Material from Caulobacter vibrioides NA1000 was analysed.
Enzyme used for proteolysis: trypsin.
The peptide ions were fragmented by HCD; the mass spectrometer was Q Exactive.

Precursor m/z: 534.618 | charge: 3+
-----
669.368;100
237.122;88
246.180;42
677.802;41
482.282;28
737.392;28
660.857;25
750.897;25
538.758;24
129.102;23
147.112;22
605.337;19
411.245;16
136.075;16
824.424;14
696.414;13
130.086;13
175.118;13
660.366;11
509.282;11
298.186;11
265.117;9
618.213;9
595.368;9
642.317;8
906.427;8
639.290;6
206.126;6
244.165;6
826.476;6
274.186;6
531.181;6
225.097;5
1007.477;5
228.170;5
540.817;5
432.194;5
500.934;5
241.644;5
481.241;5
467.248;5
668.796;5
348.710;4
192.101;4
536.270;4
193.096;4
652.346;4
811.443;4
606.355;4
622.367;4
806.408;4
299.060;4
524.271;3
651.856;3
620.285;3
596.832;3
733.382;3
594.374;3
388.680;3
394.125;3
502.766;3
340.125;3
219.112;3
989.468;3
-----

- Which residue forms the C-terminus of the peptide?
  R, arginine.

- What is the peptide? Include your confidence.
  TYQERLDTLAHVR
P(correct): 0.99

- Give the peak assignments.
  136.075 imm. Y
175.118 y1
206.126 y3++
237.122 a2
241.644 y4++
265.117 b2
274.186 y2
298.186 y5++
348.710 y6++
411.245 y3
482.282 y4
500.934 y12+++
540.817 y9++
595.368 y5
605.337 y10++
660.366 y11-H2O++
660.857 y11-NH3++
669.368 y11++
696.414 y6
750.897 y12++
811.443 y7
906.427 b7
989.468 b8-H2O
1007.477 b8